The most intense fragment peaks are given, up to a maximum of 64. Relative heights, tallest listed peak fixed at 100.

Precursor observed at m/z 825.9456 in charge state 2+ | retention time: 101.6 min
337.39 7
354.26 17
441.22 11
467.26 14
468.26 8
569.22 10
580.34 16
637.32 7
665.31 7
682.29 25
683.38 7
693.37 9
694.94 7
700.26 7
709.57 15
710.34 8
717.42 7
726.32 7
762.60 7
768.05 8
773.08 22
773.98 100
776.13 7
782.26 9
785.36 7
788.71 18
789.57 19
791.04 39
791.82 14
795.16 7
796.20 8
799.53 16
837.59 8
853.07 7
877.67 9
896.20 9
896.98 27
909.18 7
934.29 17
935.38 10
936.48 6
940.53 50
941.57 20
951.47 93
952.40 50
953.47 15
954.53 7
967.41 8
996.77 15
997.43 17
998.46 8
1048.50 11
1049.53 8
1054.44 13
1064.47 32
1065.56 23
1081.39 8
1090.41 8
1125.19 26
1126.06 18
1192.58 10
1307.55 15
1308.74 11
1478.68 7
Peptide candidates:
1) ETLDQINQELIQAK(+8.01) (99%)
Mods: a heavy SILAC label on K14
Formula: C64[13C]6H119N17[15N]2O26
Monoisotopic mass: 1649.8716 Da
Matched intensity: 37%
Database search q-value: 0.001
Protein: E3 ubiquitin-protein ligase RNF213 (RNF213, Q63HN8)
Protein positions: 1391-1404
Organism: Homo sapiens
Neutral mass: 1649.877 Da
Identified fragments: y3 354.26, b4-H2O 441.22, y4 467.26, b5-H2O 569.22, y5 580.34, b6-H2O 682.29, b6 700.26, y6 709.57, b7-H2O 796.20, y7 837.59, y8 951.47, y8 13C 952.40, b9-NH3 1054.44, y9 1064.47, y9 13C 1065.56, y10 1192.58, y11 1307.55, y11 13C 1308.74, b13-H2O 1478.68

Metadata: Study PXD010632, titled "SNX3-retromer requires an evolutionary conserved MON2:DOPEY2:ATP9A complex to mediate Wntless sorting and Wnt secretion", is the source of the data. Derived from Homo sapiens. Recorded for this sample: strain: RPE-1; material: cell lysate; extract: GFP nanotrap immunoprecipitation; silac channels: GFP (light), GFP-SNX3 (medium), GFP-SNX12 (heavy). The enzyme used for digestion was trypsin. How were the spectra acquired? On LTQ Orbitrap Velos, using CID. Fragment masses are of low resolution, good to about 0.5 m/z.